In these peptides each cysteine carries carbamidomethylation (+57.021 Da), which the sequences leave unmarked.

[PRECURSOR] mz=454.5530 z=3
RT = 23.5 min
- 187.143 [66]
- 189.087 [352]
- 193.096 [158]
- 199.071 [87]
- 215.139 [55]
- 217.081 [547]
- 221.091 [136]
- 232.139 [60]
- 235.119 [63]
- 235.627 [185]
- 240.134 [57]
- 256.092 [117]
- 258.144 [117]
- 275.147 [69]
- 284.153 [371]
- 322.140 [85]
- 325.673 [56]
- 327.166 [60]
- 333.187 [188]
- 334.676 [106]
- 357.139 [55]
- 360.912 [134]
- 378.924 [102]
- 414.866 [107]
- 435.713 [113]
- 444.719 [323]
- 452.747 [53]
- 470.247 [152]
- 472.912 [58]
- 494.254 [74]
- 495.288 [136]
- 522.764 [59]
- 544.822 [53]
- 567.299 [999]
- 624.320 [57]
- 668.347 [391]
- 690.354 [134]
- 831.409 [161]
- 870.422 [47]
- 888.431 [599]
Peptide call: TDTGVGYTPHTGR 99%
Modified residues: none
Formula: C57H88N18O21
Precursor error: +0.0 ppm
Share of listed intensity explained: 83%
Cleavages seen: 10 of 12
Source protein: Sodium/hydrogen exchanger (CTHT_0027200, G0S6X4)
Protein positions: 484-496
Fragment annotation:
- 187.143 [66] "n/a"
- 189.087 [352] "a2"
- 193.096 [158] "int. GY-CO"
- 199.071 [87] "b2-H2O"
- 215.139 [55] "n/a"
- 217.081 [547] "b2"
- 221.091 [136] "int. GY"
- 232.139 [60] "y2"
- 235.119 [63] "int. PH"
- 235.627 [185] "y4²⁺"
- 240.134 [57] "int. TGV-H2O"
- 256.092 [117] "n/a"
- 258.144 [117] "int. TGV"
- 275.147 [69] "y5-H2O²⁺"
- 284.153 [371] "y5²⁺"
- 322.140 [85] "int. GYT"
- 325.673 [56] "y6-H2O²⁺"
- 327.166 [60] "n/a"
- 333.187 [188] "y3"
- 334.676 [106] "y6²⁺"
- 357.139 [55] "b4-H2O"
- 360.912 [134] "n/a"
- 378.924 [102] "n/a"
- 414.866 [107] "n/a"
- 435.713 [113] "y8-H2O²⁺"
- 444.719 [323] "y8²⁺"
- 452.747 [53] "n/a"
- 470.247 [152] "y4"
- 472.912 [58] "n/a"
- 494.254 [74] "y9²⁺"
- 495.288 [136] "n/a"
- 522.764 [59] "y10²⁺"
- 544.822 [53] "n/a"
- 567.299 [999] "y5"
- 624.320 [57] "n/a"
- 668.347 [391] "y6"
- 690.354 [134] "n/a"
- 831.409 [161] "y7"
- 870.422 [47] "y8-H2O"
- 888.431 [599] "y8"

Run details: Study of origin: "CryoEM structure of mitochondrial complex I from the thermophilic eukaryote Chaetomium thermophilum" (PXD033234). The sample originates from Thermochaetoides thermophila. Digestion of the proteins employed trypsin. Spectra were recorded on Orbitrap Fusion Lumos using HCD fragmentation.